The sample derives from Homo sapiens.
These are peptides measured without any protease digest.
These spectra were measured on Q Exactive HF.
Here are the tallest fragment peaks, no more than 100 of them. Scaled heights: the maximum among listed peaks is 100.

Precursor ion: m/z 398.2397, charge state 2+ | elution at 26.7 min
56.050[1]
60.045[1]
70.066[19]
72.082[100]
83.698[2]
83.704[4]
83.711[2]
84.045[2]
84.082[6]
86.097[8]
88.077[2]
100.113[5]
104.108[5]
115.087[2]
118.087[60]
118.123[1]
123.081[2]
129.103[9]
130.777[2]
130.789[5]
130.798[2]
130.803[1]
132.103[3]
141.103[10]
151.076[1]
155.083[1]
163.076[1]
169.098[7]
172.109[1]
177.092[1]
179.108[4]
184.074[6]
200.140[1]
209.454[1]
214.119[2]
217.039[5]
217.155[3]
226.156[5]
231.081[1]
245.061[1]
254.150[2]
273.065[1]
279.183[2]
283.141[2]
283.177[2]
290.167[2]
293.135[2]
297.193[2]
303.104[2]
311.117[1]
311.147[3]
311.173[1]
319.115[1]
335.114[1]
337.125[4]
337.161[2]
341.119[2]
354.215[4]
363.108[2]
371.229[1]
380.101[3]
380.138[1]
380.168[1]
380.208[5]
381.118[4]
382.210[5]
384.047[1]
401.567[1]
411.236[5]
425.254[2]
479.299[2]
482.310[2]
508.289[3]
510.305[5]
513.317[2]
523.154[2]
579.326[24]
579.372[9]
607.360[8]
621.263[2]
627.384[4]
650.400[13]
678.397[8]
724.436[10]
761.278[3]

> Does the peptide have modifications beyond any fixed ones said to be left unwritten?
Modifications to report: none.

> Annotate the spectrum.
imm P = 70.066, imm V = 72.082, imm K-NH3 = 84.082, y1 = 118.087, a2 = 141.103, internal-GP = 155.083, b2 = 169.098, internal-KA = 200.140, y2 = 217.155, internal-PK = 226.156, internal-PGV = 254.150, b3-H2O = 279.183, internal-AGPG = 283.141, b7++ = 290.167, b3 = 297.193, internal-GPGV = 311.173, internal-PKAG = 354.215, y4 = 371.229, b5 = 425.254, internal-PKAGPG = 508.289, b7 = 579.326, y7 = 627.384, a8 = 650.400, b8 = 678.397, y8 = 724.436

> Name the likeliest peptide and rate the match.
* APKAGPGVV, probability 0.99